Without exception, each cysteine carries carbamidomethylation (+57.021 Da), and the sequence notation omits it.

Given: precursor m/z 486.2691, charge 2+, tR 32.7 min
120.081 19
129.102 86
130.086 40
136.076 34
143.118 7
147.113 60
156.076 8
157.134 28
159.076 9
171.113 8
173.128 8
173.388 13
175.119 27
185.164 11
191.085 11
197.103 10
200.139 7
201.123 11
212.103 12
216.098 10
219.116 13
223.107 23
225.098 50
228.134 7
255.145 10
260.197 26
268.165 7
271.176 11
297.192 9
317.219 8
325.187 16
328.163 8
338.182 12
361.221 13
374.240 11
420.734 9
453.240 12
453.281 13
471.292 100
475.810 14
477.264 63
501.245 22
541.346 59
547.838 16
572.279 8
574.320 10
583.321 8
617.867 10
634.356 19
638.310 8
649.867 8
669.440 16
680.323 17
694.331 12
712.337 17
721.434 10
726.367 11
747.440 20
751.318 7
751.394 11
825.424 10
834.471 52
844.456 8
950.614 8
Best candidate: HSLYPGGLK - 0.99
PTMs: none | Monoisotopic mass: 970.5236 Da | Precursor mass error: +0.0 ppm | Intensity explained: 60% | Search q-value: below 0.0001 | Observed mass: 970.524 Da
Interpreted peaks: 147.113 is y1+, 260.197 is y2+, 317.219 is y3+, 374.240 is y4+, 471.292 is y5+, 634.356 is y6+, 747.440 is y7+, 834.471 is y8+, 225.098 is b2+, 338.182 is b3+, 501.245 is b4+, 328.163 is b6++, 712.337 is b7+, 825.424 is b8+, 129.102 is y1-H2O+, 130.086 is y1-NH3+, 694.331 is b7-H2O+, 197.103 is a2+, 477.264 is prec-H2O++, 143.118 is GL-CO internal, 171.113 is GL internal, 173.128 is SL-CO internal, 201.123 is SL internal, 212.103 is PGG internal, 228.134 is GGL internal, 325.187 is PGGL internal, 136.076 is Imm-Y

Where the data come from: Label-free metaproteomics of stool microbes from healthy volunteers and ulcerative colitis patients, run in parallel with 16S rRNA sequencing, to find proteins differing between the groups. A subset of samples was also enriched with a biotinylated fluorophosphonate probe to profile active serine hydrolases. Recorded for this sample: organism: human gut microbiota; material: fecal microbes (stool). Digestion: trypsin. Which instrument and fragmentation? Orbitrap Fusion and HCD.